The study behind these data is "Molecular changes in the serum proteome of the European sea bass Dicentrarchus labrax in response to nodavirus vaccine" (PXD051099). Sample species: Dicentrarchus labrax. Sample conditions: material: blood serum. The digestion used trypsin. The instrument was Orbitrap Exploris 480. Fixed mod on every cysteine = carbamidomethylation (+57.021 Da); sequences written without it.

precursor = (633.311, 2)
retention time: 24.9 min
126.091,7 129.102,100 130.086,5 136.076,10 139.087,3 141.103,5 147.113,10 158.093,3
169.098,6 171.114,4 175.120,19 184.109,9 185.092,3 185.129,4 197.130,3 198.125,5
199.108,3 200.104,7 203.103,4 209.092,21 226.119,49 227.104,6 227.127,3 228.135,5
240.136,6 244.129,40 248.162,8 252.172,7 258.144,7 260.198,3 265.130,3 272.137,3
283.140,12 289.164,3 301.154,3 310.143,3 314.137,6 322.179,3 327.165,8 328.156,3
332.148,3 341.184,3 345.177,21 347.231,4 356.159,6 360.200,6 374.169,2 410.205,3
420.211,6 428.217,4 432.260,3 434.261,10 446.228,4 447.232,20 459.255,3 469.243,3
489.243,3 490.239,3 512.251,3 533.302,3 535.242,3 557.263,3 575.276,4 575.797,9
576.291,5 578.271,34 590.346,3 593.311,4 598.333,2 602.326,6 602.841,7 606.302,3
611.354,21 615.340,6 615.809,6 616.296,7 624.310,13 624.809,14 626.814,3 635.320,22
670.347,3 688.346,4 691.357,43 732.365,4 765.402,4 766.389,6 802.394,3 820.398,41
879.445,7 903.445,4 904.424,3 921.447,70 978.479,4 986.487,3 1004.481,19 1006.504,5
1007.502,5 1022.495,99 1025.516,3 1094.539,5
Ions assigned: 175.120 [y1]; 289.164 [y2]; 360.200 [y3]; 447.232 [y4]; 578.271 [y5]; 691.357 [y6]; 820.398 [y7]; 921.447 [y8]; 1022.495 [y9]; 575.797 [y10++]; 244.129 [b2]; 345.177 [b3]; 446.228 [b4]; 575.276 [b5]; 688.346 [b6]; 410.205 [b7++]; 489.243 [b9++]; 158.093 [y1-NH3]; 272.137 [y2-NH3]; 802.394 [y7-H2O]; 903.445 [y8-H2O]; 904.424 [y8-NH3]; 1004.481 [y9-H2O]; 226.119 [b2-H2O]; 227.104 [b2-NH3]; 327.165 [b3-H2O]; 328.156 [b3-NH3]; 428.217 [b4-H2O]; 557.263 [b5-H2O]; 670.347 [b6-H2O]; 624.310 [precursor-H2O++]; 624.809 [precursor-NH3++]; 185.092 [internal-TT-H2O]; 203.103 [internal-TT]; 314.137 [internal-TTE-H2O]; 332.148 [internal-TTE]
Peptide: DKTTELMSANR (confidence 99%)
Theoretical neutral mass: 1264.6082 Da
Bonds covered: 10 of 10
Protein match: Antithrombin-III (serpinc1, A0A8P4GC31)
Protein's organism: Dicentrarchus labrax
Precursor neutral mass: 1264.607 Da
Residues whose order the peaks leave open: none